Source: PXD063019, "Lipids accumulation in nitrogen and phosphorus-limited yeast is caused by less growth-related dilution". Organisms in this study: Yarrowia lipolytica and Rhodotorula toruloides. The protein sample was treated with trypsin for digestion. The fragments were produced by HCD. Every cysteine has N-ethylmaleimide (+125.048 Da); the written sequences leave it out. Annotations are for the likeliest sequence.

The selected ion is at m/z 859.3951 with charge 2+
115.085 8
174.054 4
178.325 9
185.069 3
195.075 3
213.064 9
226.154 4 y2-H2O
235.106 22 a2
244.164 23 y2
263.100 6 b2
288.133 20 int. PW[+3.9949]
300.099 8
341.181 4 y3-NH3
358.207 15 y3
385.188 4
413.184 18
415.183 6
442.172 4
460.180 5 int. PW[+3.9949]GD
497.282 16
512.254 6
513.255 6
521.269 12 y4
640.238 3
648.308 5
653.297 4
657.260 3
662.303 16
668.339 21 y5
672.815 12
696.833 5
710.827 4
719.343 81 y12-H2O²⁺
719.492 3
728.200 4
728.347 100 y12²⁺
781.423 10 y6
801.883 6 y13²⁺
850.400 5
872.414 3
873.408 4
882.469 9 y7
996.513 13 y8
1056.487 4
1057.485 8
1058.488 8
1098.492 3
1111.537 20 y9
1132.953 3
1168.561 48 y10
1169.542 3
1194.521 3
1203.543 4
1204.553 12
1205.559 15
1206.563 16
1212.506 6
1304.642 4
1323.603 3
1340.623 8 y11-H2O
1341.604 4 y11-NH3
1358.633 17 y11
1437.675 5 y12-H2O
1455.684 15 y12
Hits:
#1 DFPW[+3.9949]GDNTLFYNPK [fairly confident, 90%]
Modified residues: oxidation to kynurenine on W4
Chemical formula: C81H108N18O24
Calculated mass: 1716.7784 Da
Precursor error: -1.6 ppm
Intensity explained: 64%
Bonds covered: 12 of 13
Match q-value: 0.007
Observed mass: 1716.776 Da
Stretches of unproven order: P13-K14